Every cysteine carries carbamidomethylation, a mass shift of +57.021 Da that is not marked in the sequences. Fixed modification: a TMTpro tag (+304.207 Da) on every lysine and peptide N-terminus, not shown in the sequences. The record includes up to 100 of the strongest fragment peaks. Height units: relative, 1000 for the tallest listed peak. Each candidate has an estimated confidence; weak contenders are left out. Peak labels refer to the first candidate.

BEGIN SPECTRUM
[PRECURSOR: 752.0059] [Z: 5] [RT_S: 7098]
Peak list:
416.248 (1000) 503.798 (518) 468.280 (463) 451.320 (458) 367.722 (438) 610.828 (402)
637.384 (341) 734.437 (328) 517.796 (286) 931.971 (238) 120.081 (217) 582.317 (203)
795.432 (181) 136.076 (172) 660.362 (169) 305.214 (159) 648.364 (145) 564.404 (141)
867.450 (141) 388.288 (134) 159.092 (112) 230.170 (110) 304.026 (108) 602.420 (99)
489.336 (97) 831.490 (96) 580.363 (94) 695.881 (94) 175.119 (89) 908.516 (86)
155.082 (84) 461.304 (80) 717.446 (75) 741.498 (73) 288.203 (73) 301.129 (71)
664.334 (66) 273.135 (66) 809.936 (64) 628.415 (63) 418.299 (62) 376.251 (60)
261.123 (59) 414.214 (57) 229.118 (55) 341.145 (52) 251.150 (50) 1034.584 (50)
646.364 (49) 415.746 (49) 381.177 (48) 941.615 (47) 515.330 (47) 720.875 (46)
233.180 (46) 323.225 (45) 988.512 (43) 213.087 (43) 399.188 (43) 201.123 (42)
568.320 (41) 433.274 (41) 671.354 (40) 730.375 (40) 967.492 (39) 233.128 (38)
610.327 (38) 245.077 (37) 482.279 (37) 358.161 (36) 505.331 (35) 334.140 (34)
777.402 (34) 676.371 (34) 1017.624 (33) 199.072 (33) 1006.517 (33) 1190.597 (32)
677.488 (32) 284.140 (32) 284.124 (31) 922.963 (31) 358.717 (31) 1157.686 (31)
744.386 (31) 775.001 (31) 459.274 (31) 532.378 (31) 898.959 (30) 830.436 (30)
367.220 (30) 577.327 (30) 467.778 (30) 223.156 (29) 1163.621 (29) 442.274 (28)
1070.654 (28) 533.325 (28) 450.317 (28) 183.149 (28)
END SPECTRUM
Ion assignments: 136.076 = Y immonium, 284.124 = int. PGE, 305.214 = tag ion, 358.161 = int. LDE, 358.717 = y4-H2O++, 367.722 = y4++, 376.251 = b1+, 381.177 = int. PPGE, 414.214 = int. LHY, 416.248 = y5++, 451.320 = y1+, 489.336 = b2+, 580.363 = y2+, 602.420 = b3+, 637.384 = y3+, 717.446 = b4+, 734.437 = y4+, 831.490 = y5+, 1034.584 = b7-CH4SO+, 1163.621 = b8-CH4SO+
Proposed peptide: ALIDM[Oxidation]YAEGVADLDEIVLHYPYIPPGEK
Conf.: fairly confident
Other contenders: none in contention
Modified residues: oxidation on M5 | Explained intensity: 36% | Protein match: Glutathione S-transferase alpha-3 (Gsta3, P04904) | Residues: 90-117 | Order not fixed by the main ion series: M5-I23

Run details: The specimen is from Rattus norvegicus. Sample details: strain: Wistar (RjHan:WI), male; material: liver; fraction: 2. Digest: trypsin. Fragmentation was carried out by HCD, with Q Exactive HF as the instrument.